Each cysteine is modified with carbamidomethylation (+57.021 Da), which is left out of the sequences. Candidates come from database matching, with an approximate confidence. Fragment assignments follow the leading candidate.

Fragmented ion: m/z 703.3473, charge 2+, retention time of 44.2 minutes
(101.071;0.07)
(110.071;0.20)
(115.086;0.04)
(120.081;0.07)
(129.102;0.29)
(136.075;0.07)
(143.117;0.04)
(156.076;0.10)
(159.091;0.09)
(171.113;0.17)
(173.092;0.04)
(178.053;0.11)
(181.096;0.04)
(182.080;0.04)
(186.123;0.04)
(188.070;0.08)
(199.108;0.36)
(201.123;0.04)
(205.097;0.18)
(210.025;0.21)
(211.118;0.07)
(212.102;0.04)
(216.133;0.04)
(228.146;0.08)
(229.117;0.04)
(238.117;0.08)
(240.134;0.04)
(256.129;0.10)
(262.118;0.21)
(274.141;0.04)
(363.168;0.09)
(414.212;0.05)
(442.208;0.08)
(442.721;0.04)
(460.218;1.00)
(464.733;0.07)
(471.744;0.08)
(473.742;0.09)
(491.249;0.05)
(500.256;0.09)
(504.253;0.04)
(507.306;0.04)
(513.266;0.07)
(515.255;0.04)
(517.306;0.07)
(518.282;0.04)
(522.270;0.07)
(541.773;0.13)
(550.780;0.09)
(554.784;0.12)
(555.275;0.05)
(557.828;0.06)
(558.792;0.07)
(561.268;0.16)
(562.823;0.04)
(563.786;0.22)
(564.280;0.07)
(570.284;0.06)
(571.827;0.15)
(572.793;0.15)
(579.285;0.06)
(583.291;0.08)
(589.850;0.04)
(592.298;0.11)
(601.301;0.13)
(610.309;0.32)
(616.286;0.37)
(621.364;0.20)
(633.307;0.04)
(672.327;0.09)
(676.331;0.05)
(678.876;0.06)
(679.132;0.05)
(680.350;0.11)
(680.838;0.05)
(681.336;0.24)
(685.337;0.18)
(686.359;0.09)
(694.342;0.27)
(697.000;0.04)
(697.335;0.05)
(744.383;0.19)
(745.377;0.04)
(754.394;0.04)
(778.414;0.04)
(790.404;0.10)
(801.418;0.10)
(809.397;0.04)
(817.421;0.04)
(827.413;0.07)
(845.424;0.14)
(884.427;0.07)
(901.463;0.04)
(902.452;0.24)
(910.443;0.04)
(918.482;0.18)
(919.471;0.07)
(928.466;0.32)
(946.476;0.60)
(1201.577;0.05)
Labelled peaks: 205.097 = y1, 262.118 = y2, 363.168 = y3, 460.218 = y4, 561.268 = y5, 790.404 = y7, 228.146 = b2, 616.286 = b5, 744.383 = b6, 845.424 = b7, 946.476 = b8, 473.742 = b8²⁺, 522.270 = b9²⁺, 572.793 = b10²⁺, 601.301 = b11²⁺, 442.208 = y4-H2O, 211.118 = b2-NH3, 827.413 = b7-H2O, 414.212 = b7-H2O²⁺, 928.466 = b8-H2O, 464.733 = b8-H2O²⁺, 513.266 = b9-H2O²⁺, 563.786 = b10-H2O²⁺, 564.280 = b10-NH3²⁺, 592.298 = b11-H2O²⁺, 918.482 = a8, 694.342 = p-H2O²⁺, 171.113 = int(TP-CO), 181.096 = int(TP-H2O), 199.108 = int(TP), 238.117 = int(PTG-H2O), 256.129 = int(PTG), 159.091 = W immonium
Leading candidate: ARLCDKTTPTGW (confidence 99%)
PTMs: only the fixed ones
Chemical formula: C60H96N18O19S
Calculated mass: 1404.6820 Da
Mass error: -1.4 ppm
Bond coverage: 8 of 11
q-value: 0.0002
Species: Homo sapiens
Observed mass: 1404.680 Da

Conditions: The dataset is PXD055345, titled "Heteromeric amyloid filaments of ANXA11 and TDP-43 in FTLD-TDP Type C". Biological source: Homo sapiens. The sample: material: prefrontal cortex, sarkosyl-insoluble filament extract; clinical group: FTLD-TDP type C; extract: sarkosyl-insoluble, chymotrypsin digest; fraction: 3. The proteins were cleaved with chymotrypsin. Recorded with HCD fragmentation (instrument: Q Exactive Plus).